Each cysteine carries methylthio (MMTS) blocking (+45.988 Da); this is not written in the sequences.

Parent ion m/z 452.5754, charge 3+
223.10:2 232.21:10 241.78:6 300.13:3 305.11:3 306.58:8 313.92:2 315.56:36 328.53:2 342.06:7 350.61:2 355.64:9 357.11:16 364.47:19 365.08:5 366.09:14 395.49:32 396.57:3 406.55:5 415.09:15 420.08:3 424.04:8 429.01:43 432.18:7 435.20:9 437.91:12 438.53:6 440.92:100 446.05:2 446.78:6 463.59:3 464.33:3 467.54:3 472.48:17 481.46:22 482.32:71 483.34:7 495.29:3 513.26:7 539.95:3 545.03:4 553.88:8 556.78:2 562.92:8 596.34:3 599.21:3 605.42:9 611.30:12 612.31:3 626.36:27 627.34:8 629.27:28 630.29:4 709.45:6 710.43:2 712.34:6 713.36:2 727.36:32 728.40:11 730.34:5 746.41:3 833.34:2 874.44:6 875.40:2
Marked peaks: y2 (232.21) | y3 (395.49) | y4 (482.32) | y5 (629.27) | y5^2+ (315.56) | y6 (730.34) | y6^2+ (366.09) | b4 (513.26) | b5 (626.36) | b6 (727.36) | b6^2+ (364.47) | b7 (874.44) | b7^2+ (437.91) | b8^2+ (481.46) | b9^2+ (562.92) | y5-H2O (611.30) | y10-H2O^2+ (605.42) | b4-H2O (495.29) | b7-H2O^2+ (429.01) | b9-H2O^2+ (553.88) | b8-H2O^2+ or y8^2+ (472.48) | y3 isotope (396.57) | y4 isotope (483.34) | y5-H2O isotope (612.31) | b5 isotope (627.34) | y5 isotope (630.29) | b6 isotope (728.40) | b7 isotope (875.40)
First choice: KPWTLTFSYGR
Est. probability: 0.99
Modifications: none; Chemical formula: C65H94N16O16; Calculated mass: 1354.7034 Da; Mass error: +0.7 ppm; Cleavages seen: 6 of 10; Observed mass: 1354.704 Da

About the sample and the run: Sample from Bemisia tabaci. Sample details: material: whole adult insects; medium: cotton seedlings. Protease used: trypsin. These spectra were measured on LTQ Orbitrap Velos. Expect fragment mass errors of up to 0.5 m/z.